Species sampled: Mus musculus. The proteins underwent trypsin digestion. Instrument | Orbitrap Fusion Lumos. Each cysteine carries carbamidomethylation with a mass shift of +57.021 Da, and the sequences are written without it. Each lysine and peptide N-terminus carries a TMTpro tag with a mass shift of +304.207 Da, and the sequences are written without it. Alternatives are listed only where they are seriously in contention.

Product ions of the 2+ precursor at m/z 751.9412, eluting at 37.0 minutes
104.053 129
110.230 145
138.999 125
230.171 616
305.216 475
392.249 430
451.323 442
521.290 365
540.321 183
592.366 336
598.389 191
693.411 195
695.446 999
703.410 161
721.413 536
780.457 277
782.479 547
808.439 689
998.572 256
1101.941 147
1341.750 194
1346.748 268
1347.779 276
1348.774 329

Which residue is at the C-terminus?
Lysine (K)

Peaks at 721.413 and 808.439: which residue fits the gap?
Delta = 87.026; match: serine (S) (residue mass 87.032).

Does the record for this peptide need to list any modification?
No modifications to list.

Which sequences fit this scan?
SLSESPFK, probability 0.99

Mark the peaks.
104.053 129 n/a
110.230 145 n/a
138.999 125 n/a
230.171 616 n/a
305.216 475 whole tag
392.249 430 b1
451.323 442 y1
521.290 365 n/a
540.321 183 n/a
592.366 336 b3
598.389 191 y2
693.411 195 a4
695.446 999 y3
703.410 161 n/a
721.413 536 b4
780.457 277 n/a
782.479 547 y4
808.439 689 b5
998.572 256 n/a
1101.941 147 n/a
1341.750 194 n/a
1346.748 268 n/a
1347.779 276 n/a
1348.774 329 n/a